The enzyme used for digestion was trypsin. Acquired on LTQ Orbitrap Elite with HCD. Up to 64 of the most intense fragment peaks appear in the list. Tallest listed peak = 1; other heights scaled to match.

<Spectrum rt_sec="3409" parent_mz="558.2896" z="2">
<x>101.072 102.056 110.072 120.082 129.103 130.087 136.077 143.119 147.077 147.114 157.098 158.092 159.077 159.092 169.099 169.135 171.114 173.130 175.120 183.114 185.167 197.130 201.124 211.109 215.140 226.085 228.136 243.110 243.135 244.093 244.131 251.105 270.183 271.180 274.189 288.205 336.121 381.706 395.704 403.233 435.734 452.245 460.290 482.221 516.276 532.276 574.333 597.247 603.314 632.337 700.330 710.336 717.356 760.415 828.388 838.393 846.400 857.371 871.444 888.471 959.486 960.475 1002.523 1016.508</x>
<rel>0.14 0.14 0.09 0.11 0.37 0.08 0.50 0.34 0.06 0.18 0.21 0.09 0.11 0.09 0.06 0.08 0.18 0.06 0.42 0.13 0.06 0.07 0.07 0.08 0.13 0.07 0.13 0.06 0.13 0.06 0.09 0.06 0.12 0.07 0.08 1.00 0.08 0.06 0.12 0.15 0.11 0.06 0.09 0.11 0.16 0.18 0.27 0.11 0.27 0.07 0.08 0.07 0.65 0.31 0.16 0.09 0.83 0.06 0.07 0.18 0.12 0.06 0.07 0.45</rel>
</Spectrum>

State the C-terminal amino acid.
R (arginine).

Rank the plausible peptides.
VGIENAEDLR (0.99)

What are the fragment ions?
175.120 -> y1, 288.205 -> y2, 403.233 -> y3, 532.276 -> y4, 603.314 -> y5, 717.356 -> y6, 846.400 -> y7, 959.486 -> y8, 1016.508 -> y9, 157.098 -> b2, 270.183 -> b3, 158.092 -> y1-NH3, 271.180 -> y2-NH3, 700.330 -> y6-NH3, 129.103 -> a2, 143.119 -> internal-GI-CO, 171.114 -> internal-GI, 215.140 -> internal-IE-CO, 226.085 -> internal-EN-H2O, 243.135 -> internal-IE, 244.093 -> internal-EN, 102.056 -> imm E